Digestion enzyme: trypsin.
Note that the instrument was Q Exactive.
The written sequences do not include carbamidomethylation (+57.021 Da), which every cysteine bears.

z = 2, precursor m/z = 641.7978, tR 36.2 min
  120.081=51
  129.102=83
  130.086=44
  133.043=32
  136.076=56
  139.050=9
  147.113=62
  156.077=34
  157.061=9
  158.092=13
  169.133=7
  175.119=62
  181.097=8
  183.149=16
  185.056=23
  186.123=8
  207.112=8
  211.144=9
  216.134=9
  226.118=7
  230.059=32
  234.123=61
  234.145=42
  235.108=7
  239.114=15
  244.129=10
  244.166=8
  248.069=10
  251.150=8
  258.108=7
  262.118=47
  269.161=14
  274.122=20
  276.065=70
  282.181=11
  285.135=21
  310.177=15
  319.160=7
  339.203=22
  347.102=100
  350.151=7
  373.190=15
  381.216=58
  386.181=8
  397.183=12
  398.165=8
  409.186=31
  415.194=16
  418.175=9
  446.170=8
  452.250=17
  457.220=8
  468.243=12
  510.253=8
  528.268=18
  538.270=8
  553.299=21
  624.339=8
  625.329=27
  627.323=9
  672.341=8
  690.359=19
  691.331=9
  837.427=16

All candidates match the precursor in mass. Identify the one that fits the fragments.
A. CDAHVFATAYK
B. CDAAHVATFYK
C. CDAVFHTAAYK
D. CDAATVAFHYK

It's C: CDAVFHTAAYK. Matched ions (b and y): 6 for A, 4 for B, 10 for C and 4 for D.

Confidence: almost certain
Fragment ions:
120.081 F immonium
129.102 y1-H2O+
130.086 y1-NH3+
133.043 a1+
136.076 Y immonium
147.113 y1+
207.112 internal AY-CO
226.118 internal TAA-H2O
235.108 internal AY
239.114 internal HT
244.129 internal TAA
248.069 a2+
276.065 b2+
285.135 internal FH
310.177 y2+
347.102 b3+
381.216 y3+
386.181 internal FHT
418.175 a4+
446.170 b4+
452.250 y4+
457.220 internal FHTA
553.299 y5+
672.341 y6-H2O+
690.359 y6+
837.427 y7+